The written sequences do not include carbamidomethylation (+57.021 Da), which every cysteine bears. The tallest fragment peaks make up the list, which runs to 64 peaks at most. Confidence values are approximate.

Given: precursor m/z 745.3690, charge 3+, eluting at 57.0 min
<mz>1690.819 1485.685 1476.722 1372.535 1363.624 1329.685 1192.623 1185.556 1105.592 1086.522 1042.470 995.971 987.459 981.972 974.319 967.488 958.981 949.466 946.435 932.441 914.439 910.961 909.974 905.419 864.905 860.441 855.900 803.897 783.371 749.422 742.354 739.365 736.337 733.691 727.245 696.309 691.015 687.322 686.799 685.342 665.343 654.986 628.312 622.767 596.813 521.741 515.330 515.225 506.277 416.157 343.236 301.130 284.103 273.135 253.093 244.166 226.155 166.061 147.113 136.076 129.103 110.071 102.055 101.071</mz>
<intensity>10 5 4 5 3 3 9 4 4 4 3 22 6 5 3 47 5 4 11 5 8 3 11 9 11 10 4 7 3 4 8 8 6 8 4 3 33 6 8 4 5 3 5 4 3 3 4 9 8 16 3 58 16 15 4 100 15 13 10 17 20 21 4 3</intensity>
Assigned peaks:
- y1 +K, 147.113
- y2 +P, 244.166
- y3 +V, 343.236
- y6 +KDY, 749.422
- y9 +DQI, 1105.592
- y10 +S, 1192.623
- y10++, 596.813
- y11 +H, 1329.685
- y11++, 665.343
- y13++ +NY, 803.897
- y14++ +L, 860.441
- y15++ +V, 909.974
- y16++ +D, 967.488
- y17+++ +H, 691.015
- b2 +YH, 301.130
- b3 +D, 416.157
- b4 +V, 515.225
- b5 +L, 628.312
- b6 +N, 742.354
- b7 +Y, 905.419
- b8 +H, 1042.470
- b8++, 521.741
- b10++ +SD, 622.767
- b11++ +Q, 686.799
- b12 +I, 1485.685
- b14++ +KD, 864.905
- b15++ +Y, 946.435
- b16++ +V, 995.971
- y1-H2O, 129.103
- y2-H2O, 226.155
- y16-NH3++, 958.981
- b14-H2O++, 855.900
- b16-NH3++, 987.459
- a2, 273.135
- prec-H2O+++, 739.365
- internal HD, 253.093
- Q immonium, 101.071
- H immonium, 110.071
- Y immonium, 136.076
Best candidate: YHDVLNYHSDQIKDYVPK
Estimated probability: 99%
Close rivals: none close
Share of listed intensity explained: 79%
Backbone bonds with an ion: 16 of 17
Measured neutral mass: 2233.085 Da
Residues the ladder does not order: K13-D14

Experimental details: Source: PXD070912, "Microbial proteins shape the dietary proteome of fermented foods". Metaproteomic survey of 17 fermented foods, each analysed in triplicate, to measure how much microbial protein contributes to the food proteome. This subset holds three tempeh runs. Sample details: material: tempeh; extract: SDS lysate, S-Trap tryptic peptides. The digest was prepared with trypsin. Run on Orbitrap Exploris 480, fragmented with HCD.